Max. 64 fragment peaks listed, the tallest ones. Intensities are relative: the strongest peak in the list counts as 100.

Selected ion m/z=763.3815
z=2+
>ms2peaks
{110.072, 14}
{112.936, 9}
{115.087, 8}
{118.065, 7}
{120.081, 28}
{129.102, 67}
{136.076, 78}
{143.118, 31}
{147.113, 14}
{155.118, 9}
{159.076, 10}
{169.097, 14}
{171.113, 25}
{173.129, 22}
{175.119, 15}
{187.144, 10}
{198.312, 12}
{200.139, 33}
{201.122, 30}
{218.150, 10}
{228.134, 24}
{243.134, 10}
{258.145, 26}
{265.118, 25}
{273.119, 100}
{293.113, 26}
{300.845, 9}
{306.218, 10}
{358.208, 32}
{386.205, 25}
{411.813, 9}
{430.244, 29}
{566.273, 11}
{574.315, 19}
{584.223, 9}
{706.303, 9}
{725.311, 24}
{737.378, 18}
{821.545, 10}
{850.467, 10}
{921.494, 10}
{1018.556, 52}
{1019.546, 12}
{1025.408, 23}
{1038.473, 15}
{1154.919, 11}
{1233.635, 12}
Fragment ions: 136.076 is imm Y, 129.102 is y(1)-18, 1018.556 is y(9), 200.139 is y(2)-18, 201.122 is y(2)-17, 293.113 is b(2), 265.118 is a(2), 574.315 is y(5), 737.378 is y(6), 147.113 is y(1), 1233.635 is y(11), 850.467 is y(7), 921.494 is y(8), 218.150 is y(2)
Shortlist: {"YETNPALYGE(+57.02)LAK": 0.70, "anything else": 0.30}

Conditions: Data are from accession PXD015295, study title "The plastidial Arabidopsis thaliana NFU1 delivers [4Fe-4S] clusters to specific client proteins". The sample under study is from Arabidopsis thaliana. Experimental condition: material: seedlings; time: 14 days; extract: anti-GFP co-immunoprecipitate. Digest: trypsin. The spectra were recorded on Q Exactive. Fragments with a clear isotope pattern were recalculated as singly charged ions.